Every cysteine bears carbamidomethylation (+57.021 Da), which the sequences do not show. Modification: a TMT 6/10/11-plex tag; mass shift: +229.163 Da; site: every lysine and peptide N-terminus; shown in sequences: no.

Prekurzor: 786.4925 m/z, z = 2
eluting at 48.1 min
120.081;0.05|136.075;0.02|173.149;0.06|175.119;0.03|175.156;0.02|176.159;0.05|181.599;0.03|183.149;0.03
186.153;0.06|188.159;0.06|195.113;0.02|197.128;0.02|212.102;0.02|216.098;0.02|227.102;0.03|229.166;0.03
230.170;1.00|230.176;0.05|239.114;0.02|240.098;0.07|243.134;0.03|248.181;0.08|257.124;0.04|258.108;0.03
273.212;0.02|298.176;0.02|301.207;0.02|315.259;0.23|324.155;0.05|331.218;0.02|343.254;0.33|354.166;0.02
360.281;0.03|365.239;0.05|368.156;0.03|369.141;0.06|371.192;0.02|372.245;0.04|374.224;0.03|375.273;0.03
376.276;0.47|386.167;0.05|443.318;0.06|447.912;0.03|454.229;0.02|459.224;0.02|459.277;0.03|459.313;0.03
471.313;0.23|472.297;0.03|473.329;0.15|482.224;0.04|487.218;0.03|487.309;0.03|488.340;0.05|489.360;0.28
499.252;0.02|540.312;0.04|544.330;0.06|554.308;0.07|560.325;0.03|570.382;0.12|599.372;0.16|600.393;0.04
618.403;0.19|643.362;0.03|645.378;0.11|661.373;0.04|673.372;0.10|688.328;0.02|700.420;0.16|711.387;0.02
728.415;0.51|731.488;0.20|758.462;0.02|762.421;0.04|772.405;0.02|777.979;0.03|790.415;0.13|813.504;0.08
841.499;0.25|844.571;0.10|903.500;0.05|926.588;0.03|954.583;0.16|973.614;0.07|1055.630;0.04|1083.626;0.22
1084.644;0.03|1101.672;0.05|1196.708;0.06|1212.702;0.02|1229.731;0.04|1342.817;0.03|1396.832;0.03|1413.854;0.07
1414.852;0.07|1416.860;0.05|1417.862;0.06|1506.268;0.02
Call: LQQEILELK
Assignment confidence: 99%
Modifications: only the fixed ones | Formula: C66[13C]8H128N14[15N]2O20 | Precursor error: +0.3 ppm | Explained intensity: 66% | Bond coverage: 8 of 8 | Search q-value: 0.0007 | Protein: Janus kinase and microtubule-interacting protein 1 (Jakmip1, Q3SWS9) | Location: 151-159 | Species: Rattus norvegicus | Measured neutral mass: 1570.970 Da | Stretches of unproven order: none
Identified fragments:
whole tag 230.17
int. QE-H2O 240.10
int. EI 243.13
int. QQ 257.12
int. QE 258.11
a1 315.26
b1 343.25
int. QQE-H2O 368.16
int. QEI 371.19
y1 376.28
int. QQE 386.17
a2 443.32
b2 471.31
y6++ 487.31
y2 489.36
int. QQEI 499.25
b3 599.37
y3-H2O 600.39
y3 618.40
a4 700.42
b4-NH3 711.39
b4 728.42
y4 731.49
parent-NH3++ 777.98
a5 813.50
b5 841.50
y5 844.57
a6 926.59
b6 954.58
y6 973.61
a7 1055.63
b7 1083.63
y7-NH3 1084.64
y7 1101.67
b8 1196.71
y8-NH3 1212.70
y8 1229.73

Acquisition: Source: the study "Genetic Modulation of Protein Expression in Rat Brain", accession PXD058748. The biological source of the sample is Rattus norvegicus. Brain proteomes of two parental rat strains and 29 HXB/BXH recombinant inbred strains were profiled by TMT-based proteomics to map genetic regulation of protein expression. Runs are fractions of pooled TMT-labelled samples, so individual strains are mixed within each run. Recorded for this sample: material: whole brain. Enzyme used for proteolysis: trypsin. Fragment spectra were generated by HCD and measured on Orbitrap Fusion.